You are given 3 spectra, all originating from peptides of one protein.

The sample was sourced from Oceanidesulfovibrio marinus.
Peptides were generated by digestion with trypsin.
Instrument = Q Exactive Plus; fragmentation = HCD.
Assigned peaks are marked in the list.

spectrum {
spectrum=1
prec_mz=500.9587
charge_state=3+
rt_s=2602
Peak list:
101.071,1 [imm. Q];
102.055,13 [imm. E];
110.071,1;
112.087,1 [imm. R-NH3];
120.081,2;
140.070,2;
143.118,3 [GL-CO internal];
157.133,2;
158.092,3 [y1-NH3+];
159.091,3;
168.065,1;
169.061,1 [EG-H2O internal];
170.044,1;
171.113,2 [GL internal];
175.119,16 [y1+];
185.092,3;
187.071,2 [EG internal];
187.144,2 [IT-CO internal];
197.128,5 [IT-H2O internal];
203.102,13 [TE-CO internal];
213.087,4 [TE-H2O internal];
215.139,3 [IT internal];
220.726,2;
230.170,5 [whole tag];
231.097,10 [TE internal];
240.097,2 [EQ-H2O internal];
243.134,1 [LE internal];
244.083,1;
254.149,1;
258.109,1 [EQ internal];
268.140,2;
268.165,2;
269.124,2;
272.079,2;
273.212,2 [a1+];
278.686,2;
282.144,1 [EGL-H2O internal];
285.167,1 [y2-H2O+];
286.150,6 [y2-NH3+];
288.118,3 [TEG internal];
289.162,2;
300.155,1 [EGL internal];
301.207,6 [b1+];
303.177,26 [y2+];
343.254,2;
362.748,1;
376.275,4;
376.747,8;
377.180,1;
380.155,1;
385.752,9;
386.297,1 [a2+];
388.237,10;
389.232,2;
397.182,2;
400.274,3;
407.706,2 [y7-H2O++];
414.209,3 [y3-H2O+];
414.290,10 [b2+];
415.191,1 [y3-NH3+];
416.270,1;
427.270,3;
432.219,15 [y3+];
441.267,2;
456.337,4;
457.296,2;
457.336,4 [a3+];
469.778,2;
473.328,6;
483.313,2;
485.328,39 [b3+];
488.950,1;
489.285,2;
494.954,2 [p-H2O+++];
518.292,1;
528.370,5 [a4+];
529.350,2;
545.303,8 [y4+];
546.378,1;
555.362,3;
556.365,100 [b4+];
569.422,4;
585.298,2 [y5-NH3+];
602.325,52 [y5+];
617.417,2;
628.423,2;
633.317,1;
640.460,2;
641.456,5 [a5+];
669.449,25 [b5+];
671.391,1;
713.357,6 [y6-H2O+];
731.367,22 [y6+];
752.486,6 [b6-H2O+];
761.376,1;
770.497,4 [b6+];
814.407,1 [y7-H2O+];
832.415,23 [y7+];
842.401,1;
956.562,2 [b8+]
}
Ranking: {"[+229.1629]-ALAAITEGLEQR": "99%"}

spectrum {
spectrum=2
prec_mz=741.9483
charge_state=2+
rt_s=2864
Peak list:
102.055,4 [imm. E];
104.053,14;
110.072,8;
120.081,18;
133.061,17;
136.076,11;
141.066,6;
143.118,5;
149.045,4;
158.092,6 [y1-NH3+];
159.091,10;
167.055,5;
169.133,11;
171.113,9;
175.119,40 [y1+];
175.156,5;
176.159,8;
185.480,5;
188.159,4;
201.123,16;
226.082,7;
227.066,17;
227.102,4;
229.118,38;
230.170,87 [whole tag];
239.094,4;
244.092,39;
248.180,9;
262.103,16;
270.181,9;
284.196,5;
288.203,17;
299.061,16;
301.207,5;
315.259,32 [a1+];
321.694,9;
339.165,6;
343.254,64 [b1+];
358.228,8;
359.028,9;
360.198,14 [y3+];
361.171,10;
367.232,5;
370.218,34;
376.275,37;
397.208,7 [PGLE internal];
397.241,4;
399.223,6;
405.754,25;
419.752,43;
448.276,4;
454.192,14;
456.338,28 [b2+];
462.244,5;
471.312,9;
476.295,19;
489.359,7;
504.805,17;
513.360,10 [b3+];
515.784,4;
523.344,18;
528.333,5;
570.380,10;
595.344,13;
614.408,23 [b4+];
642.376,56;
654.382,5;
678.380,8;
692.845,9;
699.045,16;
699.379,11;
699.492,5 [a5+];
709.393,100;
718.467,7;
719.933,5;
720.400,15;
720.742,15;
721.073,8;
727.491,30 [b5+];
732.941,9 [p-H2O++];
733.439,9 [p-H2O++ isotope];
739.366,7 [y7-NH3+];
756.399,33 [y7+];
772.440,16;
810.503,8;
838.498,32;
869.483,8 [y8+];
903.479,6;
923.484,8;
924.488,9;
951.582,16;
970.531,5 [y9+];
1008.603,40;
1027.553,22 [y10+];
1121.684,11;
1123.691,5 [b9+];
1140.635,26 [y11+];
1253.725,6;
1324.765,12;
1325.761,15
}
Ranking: {"[+229.1629]-LLGTIPGLENAR": "99%"}

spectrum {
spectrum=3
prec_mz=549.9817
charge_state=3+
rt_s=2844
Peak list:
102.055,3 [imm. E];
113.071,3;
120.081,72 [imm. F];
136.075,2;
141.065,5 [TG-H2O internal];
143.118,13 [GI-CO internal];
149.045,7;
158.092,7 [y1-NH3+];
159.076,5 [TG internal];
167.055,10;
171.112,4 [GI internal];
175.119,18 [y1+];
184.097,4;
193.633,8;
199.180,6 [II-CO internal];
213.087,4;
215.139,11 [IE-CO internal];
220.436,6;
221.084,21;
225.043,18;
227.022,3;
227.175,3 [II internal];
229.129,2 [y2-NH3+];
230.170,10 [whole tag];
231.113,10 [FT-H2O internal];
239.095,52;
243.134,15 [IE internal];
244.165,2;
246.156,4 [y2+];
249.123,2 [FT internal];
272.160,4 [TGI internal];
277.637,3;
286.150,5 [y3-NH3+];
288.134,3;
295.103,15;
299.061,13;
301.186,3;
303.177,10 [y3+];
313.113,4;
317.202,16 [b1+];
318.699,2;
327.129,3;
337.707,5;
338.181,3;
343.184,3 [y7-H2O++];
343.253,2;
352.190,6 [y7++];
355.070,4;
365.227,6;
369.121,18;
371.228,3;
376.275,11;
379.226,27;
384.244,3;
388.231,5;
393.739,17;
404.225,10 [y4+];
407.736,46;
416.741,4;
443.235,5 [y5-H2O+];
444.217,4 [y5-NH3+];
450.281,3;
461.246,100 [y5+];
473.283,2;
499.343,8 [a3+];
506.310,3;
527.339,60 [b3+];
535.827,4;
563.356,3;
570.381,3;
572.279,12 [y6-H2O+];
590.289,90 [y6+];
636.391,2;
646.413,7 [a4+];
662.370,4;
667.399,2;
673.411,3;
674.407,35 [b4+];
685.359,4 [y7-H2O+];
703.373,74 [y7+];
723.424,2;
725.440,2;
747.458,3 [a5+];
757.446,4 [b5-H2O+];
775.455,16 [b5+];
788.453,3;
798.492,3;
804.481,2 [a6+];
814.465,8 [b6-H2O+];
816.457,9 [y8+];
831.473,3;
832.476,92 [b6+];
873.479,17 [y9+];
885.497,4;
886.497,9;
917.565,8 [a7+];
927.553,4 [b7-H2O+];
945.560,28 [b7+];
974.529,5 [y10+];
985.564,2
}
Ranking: {"[+229.1629]-SPLFTGIIEGTGAR": "99%"}

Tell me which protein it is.
tRNA uridine 5-carboxymethylaminomethyl modification enzyme MnmG (mnmG, A0ABX6NBS9).

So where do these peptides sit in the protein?
SPLFTGIIEGTGAR (263-276), LLGTIPGLENAR (325-336), ALAAITEGLEQR (473-484).

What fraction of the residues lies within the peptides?
Residue count: 38 covered of 634 total (6%).